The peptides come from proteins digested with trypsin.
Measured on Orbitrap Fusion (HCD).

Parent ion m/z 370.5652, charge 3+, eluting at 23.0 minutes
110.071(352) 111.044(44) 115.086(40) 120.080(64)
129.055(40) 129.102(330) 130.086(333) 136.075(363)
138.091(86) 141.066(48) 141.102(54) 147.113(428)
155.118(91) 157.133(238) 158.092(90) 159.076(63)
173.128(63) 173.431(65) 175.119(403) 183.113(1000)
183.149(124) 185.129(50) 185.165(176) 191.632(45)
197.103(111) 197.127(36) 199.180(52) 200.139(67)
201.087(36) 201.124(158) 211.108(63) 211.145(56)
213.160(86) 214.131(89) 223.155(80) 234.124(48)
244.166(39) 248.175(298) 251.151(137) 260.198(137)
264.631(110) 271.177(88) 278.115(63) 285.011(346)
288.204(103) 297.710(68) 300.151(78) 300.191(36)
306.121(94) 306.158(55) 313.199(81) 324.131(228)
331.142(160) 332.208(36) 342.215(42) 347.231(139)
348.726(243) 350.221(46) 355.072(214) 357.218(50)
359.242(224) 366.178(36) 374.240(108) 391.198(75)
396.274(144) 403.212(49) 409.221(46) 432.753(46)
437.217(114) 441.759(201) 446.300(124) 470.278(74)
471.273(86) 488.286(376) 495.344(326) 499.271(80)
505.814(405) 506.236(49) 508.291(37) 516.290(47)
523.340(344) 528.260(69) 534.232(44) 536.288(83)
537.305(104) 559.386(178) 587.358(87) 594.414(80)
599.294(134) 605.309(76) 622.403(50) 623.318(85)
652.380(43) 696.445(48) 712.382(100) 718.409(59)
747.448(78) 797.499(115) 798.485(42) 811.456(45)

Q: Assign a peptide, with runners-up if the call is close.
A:
#1 VGRPIVEALR	very strong, 99%

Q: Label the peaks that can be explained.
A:
| m/z | ion |
|---|---|
| 129.102 | a2 |
| 158.092 | y1-NH3 |
| 175.119 | y1 |
| 271.177 | y2-NH3 |
| 288.204 | y2 |
| 313.199 | b3 |
| 342.215 | y3-NH3 |
| 359.242 | y3 |
| 470.278 | y4-H2O |
| 488.286 | y4 |
| 495.344 | a5 |
| 505.814 | y9^2+ |
| 523.340 | b5 |
| 587.358 | y5 |
| 594.414 | a6 |
| 622.403 | b6 |
| 797.499 | y7 |

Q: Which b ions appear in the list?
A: b3, b5 and b6.

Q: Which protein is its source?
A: Gem-associated protein 4 (GEMIN4, P57678), residues 42 to 51.